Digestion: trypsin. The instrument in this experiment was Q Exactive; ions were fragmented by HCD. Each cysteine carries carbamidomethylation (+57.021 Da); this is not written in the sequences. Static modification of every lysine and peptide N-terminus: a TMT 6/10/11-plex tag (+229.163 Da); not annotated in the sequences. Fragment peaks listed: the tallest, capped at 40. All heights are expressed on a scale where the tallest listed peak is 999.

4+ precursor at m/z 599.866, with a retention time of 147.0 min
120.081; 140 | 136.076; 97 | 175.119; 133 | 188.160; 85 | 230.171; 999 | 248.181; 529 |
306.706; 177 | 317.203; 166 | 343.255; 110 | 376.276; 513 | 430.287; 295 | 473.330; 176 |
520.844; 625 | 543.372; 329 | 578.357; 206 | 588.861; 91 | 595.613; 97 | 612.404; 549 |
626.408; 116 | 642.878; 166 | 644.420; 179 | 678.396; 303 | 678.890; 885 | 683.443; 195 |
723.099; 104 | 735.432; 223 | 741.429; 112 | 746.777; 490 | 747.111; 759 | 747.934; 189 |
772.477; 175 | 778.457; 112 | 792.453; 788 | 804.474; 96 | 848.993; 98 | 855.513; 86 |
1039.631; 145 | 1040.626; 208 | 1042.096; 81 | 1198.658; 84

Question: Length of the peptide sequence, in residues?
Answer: The peptide is 17 residues long.

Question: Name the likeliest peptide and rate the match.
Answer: {"SLLTQLRAEDLNIAPRK": "99%"}

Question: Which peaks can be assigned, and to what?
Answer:
230.171 → cleaved tag
306.706 → y3-NH3++
317.203 → b1
376.276 → y1
430.287 → b2
520.844 → y7++
543.372 → b3
578.357 → y8++
595.613 → parent-NH3++++
612.404 → y3-NH3
626.408 → b4-H2O
642.878 → y9++
644.420 → b4
678.396 → y10++
678.890 → b10++
683.443 → y4-NH3
735.432 → b11++
747.934 → y11-NH3++
772.477 → b5
792.453 → b12++
804.474 → y12-NH3++
848.993 → b13++
1040.626 → y16++

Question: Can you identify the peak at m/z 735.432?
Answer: It is b11++ at m/z 735.432: the first 11 residues (SLLTQLRAEDL), charge 2+.